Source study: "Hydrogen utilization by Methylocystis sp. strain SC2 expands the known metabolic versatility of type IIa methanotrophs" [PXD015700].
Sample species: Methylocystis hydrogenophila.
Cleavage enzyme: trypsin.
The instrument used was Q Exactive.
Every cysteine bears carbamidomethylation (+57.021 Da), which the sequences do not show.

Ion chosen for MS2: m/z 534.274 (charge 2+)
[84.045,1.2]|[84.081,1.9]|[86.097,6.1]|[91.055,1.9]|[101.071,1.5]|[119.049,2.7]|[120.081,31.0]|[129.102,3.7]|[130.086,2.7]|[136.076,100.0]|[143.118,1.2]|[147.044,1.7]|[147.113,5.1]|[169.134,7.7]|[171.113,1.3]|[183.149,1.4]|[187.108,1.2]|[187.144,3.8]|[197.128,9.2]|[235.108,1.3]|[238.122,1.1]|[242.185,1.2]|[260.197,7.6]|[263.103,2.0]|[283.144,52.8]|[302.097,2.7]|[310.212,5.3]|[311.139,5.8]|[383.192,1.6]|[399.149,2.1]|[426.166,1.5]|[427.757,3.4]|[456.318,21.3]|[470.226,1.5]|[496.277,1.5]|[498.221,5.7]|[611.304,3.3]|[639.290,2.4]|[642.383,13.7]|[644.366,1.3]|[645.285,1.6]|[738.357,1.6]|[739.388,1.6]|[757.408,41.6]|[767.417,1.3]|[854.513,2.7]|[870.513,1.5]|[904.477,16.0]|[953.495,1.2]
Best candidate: YFDGEPVIK [high, 99%]
Molecular formula: C51H74N10O15
Share of listed intensity explained: 88%
Cleavages seen: 6 of 8
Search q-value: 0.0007
Source protein: Small ribosomal subunit protein uS8 (rpsH, A0A3G8M6X4)
Position in protein: 67-75
Measured neutral mass: 1066.533 Da
Stretches of unproven order: G4-E5, P6-V7
Marked peaks:
immonium Y: 136.076
a2: 283.144
y7: 757.408
immonium F: 120.081
y4: 456.318
y8: 904.477
y6: 642.383
internal PV: 197.128
internal PV-CO: 169.134
y2: 260.197
immonium L/I: 86.097
b2: 311.139
internal PVI: 310.212
y1: 147.113
y1-H2O: 129.102
internal DGE: 302.097
y1-NH3: 130.086
internal DGEP: 399.149
internal FD: 263.103
immonium K-NH3: 84.081
internal GEPV: 383.192
b3: 426.166
internal FD-CO: 235.108
immonium E-H2O: 84.045
y2-H2O: 242.185